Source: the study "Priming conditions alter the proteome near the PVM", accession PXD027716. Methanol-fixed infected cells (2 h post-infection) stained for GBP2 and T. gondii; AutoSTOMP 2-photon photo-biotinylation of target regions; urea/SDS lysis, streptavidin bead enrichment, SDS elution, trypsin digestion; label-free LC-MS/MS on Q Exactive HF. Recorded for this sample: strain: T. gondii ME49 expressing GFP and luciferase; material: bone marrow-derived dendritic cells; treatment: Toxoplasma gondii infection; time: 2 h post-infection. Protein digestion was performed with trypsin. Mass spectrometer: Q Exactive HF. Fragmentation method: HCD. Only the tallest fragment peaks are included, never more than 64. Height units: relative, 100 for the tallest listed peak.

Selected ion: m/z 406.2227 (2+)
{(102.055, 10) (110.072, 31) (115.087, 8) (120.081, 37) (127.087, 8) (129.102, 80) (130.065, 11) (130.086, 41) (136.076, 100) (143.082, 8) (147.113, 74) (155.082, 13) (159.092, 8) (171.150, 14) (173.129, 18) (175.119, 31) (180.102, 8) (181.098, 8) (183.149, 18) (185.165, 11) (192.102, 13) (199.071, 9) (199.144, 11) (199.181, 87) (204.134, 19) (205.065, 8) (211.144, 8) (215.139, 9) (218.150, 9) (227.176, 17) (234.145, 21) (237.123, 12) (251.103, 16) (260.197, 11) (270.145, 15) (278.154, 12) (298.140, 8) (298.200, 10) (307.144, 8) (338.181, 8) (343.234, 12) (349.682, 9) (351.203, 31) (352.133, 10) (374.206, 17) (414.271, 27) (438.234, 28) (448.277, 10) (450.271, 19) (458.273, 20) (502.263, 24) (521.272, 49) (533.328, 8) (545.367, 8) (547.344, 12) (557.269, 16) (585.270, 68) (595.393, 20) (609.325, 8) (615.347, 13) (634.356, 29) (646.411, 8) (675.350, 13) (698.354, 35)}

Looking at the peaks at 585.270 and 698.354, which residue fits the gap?
Difference 113.084, in line with leucine or isoleucine (L/I) (residue mass 113.084).

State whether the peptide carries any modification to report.
Yep: oxidation on M3.

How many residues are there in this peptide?
A total of 7 residues.

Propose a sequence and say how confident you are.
{"IIM[+15.9949]GFSK": 0.99}

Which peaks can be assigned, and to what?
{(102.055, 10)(none) (110.072, 31)(none) (115.087, 8)(none) (120.081, 37)(immonium F) (127.087, 8)(none) (129.102, 80)(y1-H2O) (130.065, 11)(none) (130.086, 41)(y1-NH3) (136.076, 100)(none) (143.082, 8)(none) (147.113, 74)(y1) (155.082, 13)(none) (159.092, 8)(none) (171.150, 14)(none) (173.129, 18)(none) (175.119, 31)(none) (180.102, 8)(none) (181.098, 8)(none) (183.149, 18)(none) (185.165, 11)(none) (192.102, 13)(none) (199.071, 9)(none) (199.144, 11)(none) (199.181, 87)(a2) (204.134, 19)(none) (205.065, 8)(none) (211.144, 8)(none) (215.139, 9)(none) (218.150, 9)(none) (227.176, 17)(b2) (234.145, 21)(y2) (237.123, 12)(none) (251.103, 16)(none) (260.197, 11)(none) (270.145, 15)(none) (278.154, 12)(none) (298.140, 8)(none) (298.200, 10)(none) (307.144, 8)(none) (338.181, 8)(none) (343.234, 12)(none) (349.682, 9)(y6²⁺) (351.203, 31)(none) (352.133, 10)(int. M[+15.9949]GF) (374.206, 17)(none) (414.271, 27)(none) (438.234, 28)(y4) (448.277, 10)(none) (450.271, 19)(none) (458.273, 20)(none) (502.263, 24)(none) (521.272, 49)(y5-CH4SO) (533.328, 8)(none) (545.367, 8)(none) (547.344, 12)(none) (557.269, 16)(none) (585.270, 68)(y5) (595.393, 20)(none) (609.325, 8)(none) (615.347, 13)(none) (634.356, 29)(y6-CH4SO) (646.411, 8)(none) (675.350, 13)(none) (698.354, 35)(y6)}

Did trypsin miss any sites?
No site was missed.

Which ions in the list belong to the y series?
y1, y2, y4, y5 and y6.